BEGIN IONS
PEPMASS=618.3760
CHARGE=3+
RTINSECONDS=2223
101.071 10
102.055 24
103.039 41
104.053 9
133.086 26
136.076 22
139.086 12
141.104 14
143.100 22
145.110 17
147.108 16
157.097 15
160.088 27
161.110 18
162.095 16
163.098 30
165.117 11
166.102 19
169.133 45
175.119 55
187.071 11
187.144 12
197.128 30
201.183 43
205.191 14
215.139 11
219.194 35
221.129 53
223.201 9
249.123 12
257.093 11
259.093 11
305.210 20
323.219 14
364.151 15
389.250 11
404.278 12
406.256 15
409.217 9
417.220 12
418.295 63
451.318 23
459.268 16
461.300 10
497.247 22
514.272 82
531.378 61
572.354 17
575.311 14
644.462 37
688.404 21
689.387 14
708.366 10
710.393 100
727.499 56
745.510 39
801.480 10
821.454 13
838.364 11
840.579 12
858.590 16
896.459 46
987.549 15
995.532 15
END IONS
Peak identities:
m/z 175.119: y1
m/z 417.220: y4
m/z 514.272: y5
m/z 710.393: y7
m/z 896.459: y9
m/z 995.532: y10
m/z 418.295: b1
m/z 531.378: b2
m/z 644.462: b3
m/z 745.510: b4
m/z 858.590: b5
m/z 497.247: y5-NH3
m/z 249.123: y5-NH3^2
m/z 727.499: b4-H2O
m/z 840.579: b5-H2O
m/z 157.097: int(VG)
m/z 169.133: int(PV-CO)
m/z 187.071: int(GE)
m/z 187.144: int(IT-CO)
m/z 197.128: int(PV)
m/z 215.139: int(IT)
m/z 102.055: immonium E
m/z 305.210: whole tag
Hits: {"(+304.21)-LLITIVGEPVPGANR": 0.99}
Modifications: an iTRAQ 8-plex tag on the N-terminus
Chemical formula: C77[13C]7H145N22[15N]O23
Theoretical neutral mass: 1852.1089 Da
Precursor error: -1.5 ppm
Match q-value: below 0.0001
Taxon: Acanthochromis polyacanthus
Observed mass: 1852.106 Da

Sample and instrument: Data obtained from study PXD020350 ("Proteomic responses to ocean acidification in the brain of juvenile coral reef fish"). Organism(s): Acanthochromis polyacanthus. Conditions of this sample: material: whole brain; time: juvenile, 5 weeks old; extract: protein, tryptic peptides, SCX fractionated; mixed channels: control and elevated CO2 (short-term, long-term, inter-generational) for sensitive and tolerant parental phenotypes. The proteins had been digested by trypsin. Spectra were acquired on Q Exactive HF.